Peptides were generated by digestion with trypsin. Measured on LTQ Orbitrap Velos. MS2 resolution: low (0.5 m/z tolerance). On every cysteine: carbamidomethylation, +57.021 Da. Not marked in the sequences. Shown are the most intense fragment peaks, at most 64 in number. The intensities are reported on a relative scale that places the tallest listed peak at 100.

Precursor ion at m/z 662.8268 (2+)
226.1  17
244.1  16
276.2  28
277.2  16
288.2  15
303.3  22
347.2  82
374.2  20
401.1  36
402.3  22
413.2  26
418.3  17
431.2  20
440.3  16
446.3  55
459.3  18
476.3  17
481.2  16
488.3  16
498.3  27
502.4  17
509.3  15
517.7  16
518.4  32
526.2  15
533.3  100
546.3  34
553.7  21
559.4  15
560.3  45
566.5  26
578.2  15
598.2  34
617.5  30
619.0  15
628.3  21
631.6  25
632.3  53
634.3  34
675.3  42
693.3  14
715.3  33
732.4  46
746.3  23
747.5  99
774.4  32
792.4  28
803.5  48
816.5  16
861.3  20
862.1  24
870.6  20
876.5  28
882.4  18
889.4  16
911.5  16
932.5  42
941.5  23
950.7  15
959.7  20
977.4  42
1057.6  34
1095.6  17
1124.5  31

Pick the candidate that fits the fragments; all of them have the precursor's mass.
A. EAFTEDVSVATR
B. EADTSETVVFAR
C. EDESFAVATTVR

A fits best. Series b and y, matched ions: 14 for A, 4 for B and 4 for C.

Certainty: near certain, 99%
Peak assignments: 533.3: y5 | 747.5: y7 | 347.2: y3 | 446.3: y4 | 632.3: y6 | 560.3: b5-H2O | 675.3: b6-H2O | 977.4: y9 | 598.2: y11²⁺ | 774.4: b7-H2O | 1124.5: y10 | 276.2: y2 | 876.5: y8 | 792.4: b7 | 861.3: b8-H2O | 374.2: y7²⁺ | 431.2: b4-H2O | 578.2: b5 | 693.3: b6